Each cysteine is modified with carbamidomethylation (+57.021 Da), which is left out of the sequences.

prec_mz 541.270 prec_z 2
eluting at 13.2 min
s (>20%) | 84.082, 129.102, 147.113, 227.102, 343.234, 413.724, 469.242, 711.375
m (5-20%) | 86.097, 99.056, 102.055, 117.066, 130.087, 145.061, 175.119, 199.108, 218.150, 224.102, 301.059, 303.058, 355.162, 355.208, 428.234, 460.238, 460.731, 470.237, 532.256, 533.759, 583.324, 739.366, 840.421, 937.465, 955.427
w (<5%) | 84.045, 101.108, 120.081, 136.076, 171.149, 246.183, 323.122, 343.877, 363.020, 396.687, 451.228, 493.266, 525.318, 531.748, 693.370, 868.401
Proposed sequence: GSPQ(deam)QIDHAK
Assignment confidence: 99%
PTMs: deamidation on Q4; Formula: C45H72N14O17; Theoretical neutral mass: 1080.5200 Da; Protein: Far upstream element-binding protein 2 (KHSRP, Q92945); Position in protein: 479-488; Taxon: Homo sapiens; Precursor neutral mass: 1080.525 Da; Order taken from the database: G1-S2
Identified fragments:
84.045,immonium Q-NH3
84.082,immonium K-NH3
86.097,immonium L/I
101.108,immonium K
117.066,a2
129.102,y1-H2O
130.087,y1-NH3
145.061,b2
147.113,y1
199.108,PQ(deam)-CO internal
218.150,y2
224.102,b3-H2O
227.102,PQ(deam) internal
355.162,PQ(deam)Q internal
355.208,y3
460.238,y8-H2O++
460.731,y8-NH3++
469.242,y8++
470.237,y4
532.256,parent-H2O++
583.324,y5
693.370,y6-H2O
711.375,y6
840.421,y7
937.465,y8

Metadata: Organism of origin: Homo sapiens. Conditions of this sample: material: erythroid cells differentiated from umbilical cord blood; fraction: SCX fraction 2; method: label-free, Q Exactive. The peptides result from digestion with trypsin. The technique used to fragment the peptides was HCD.